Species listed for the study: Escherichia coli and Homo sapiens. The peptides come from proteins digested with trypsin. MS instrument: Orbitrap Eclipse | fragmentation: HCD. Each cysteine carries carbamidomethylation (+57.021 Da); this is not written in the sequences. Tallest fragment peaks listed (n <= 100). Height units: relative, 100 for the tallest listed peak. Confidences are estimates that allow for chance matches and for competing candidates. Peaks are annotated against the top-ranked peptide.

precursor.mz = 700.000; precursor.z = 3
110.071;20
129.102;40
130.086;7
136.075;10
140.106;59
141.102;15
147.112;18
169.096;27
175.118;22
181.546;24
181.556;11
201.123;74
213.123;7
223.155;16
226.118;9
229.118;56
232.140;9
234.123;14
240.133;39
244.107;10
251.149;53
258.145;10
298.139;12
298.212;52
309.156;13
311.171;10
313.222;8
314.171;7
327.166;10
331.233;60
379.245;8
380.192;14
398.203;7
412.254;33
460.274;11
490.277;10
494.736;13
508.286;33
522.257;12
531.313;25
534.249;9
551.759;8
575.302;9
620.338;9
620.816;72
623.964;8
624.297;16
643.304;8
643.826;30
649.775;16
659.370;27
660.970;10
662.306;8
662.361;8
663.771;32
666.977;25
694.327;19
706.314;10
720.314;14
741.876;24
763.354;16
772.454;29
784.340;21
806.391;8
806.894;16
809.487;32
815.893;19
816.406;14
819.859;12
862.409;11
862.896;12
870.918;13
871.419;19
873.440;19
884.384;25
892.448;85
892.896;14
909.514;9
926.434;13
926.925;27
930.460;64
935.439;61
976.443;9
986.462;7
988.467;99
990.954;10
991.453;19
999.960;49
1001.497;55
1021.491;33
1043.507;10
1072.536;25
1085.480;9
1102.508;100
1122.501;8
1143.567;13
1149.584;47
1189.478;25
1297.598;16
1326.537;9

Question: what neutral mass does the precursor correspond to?
2096.978 Da, the result of (m/z minus 1.00728) times 3.

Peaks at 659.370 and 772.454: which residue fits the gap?
Taking the difference yields 113.084, in agreement with leucine or isoleucine (L/I), residue mass 113.084.

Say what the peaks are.
201.123 is a2, 935.439 is y14^2, 331.233 is y2, 229.118 is b2, 999.960 is y15^2, 129.102 is y1-H2O, 663.771 is b10^2, 772.454 is y6, 926.925 is y14-NH3^2, 659.370 is y5, 666.977 is y15^3, 1189.478 is b9, 531.313 is y4, 884.384 is b14^2, 741.876 is y11^2, 784.340 is b12^2, 110.071 is immonium H, 694.327 is p-NH3^3, 871.419 is y13^2+i, 991.453 is y15-NH3^2, 147.112 is y1, 624.297 is y14^3+i, 806.894 is y12^2+i, 720.314 is b11^2, 926.434 is y14-H2O^2, 870.918 is y13^2, 819.859 is b13^2, 862.409 is y13-NH3^2, 460.274 is y3, 990.954 is y15-H2O^2, 976.443 is b15^2, 909.514 is y7, 1326.537 is b10, 806.391 is y12^2, 623.964 is y14^3, 313.222 is y2-H2O, 130.086 is y1-NH3

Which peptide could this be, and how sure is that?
{"VEEEEERCQHLQAEK[+56.0262]K": "90%"}